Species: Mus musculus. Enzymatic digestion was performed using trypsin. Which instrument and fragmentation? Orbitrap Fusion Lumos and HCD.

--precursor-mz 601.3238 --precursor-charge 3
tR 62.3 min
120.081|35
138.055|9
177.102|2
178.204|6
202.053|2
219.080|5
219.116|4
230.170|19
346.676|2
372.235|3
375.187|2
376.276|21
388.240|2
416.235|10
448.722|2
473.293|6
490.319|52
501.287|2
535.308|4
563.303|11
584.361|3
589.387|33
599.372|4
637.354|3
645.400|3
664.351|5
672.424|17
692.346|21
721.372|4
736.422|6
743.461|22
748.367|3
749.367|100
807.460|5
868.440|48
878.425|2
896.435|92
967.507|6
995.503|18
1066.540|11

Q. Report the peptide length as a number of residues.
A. 12 residues long.

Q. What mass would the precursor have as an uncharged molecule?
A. Applying (m/z − 1.00728) × 3 yields 1800.950 Da.

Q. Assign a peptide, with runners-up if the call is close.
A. [TMT6plex]-GEFEGFVAM[Oxidation]VNK[TMT6plex]
Reliability: 99%

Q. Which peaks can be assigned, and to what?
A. {"b5": 749.367, "b6": 896.435, "y2": 490.319, "a6": 868.440, "immonium F": 120.081, "y3": 589.387, "y5-CH4SO": 743.461, "y1": 376.276, "b4": 692.346, "whole tag": 230.170, "b7": 995.503, "y4-CH4SO": 672.424, "b3": 563.303, "b8": 1066.540, "b2": 416.235, "y2-NH3": 473.293, "y4": 736.422, "a7": 967.507, "internal AM[Oxidation]": 219.080, "y5": 807.460, "a4": 664.351, "a3": 535.308, "a5": 721.372, "a2": 388.240, "b6-H2O": 878.425}

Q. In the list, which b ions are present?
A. b2, b3, b4, b5, b6, b7 and b8.

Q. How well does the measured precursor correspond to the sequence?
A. The expected m/z is 601.3235, making the error +0.5 ppm.

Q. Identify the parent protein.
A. Dipeptidyl peptidase 3 (Dpp3, Q99KK7), residues 326 to 337 (other genes whose proteins hold it: 1).

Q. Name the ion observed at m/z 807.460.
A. mz=807.460; ion=y5; description=the last 5 residues (AMVNK), charge 1+